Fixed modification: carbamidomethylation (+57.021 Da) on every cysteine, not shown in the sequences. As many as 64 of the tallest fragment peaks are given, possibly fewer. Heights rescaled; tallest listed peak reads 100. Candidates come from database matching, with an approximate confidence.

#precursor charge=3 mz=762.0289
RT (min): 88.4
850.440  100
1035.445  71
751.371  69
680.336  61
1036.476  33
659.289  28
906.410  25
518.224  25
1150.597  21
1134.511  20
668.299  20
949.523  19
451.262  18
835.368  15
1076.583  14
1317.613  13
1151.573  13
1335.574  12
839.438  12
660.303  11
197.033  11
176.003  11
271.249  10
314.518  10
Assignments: y3 +LYR at 451.26, y6 +GGD at 680.34, y7 +A at 751.37, y8 +V at 850.44, y9 +V at 949.52, y11 +NS at 1150.60, b7 at 835.37, b8 +A at 906.41, b9 +E at 1035.45, b9(2+) at 518.22, b10 +V at 1134.51, b12 +NS at 1335.57, b12(2+) at 668.30, b12-H2O(2+) at 659.29
Putative IDs: {"RDPSSYEAEVNSVVAGGDLYR": 0.90}
Error: -5.2 ppm
Explained intensity: 79%
Bonds covered: 9 of 20
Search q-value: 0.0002
Order taken from the database: R1-E7, N11-S12, G16-D18, L19-R21

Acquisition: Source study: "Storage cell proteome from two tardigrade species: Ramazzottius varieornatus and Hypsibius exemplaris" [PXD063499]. The study's record names Ramazzottius varieornatus and Hypsibius exemplaris. Protein digestion was performed with trypsin. Instrument = Orbitrap Exploris 480; fragmentation = HCD.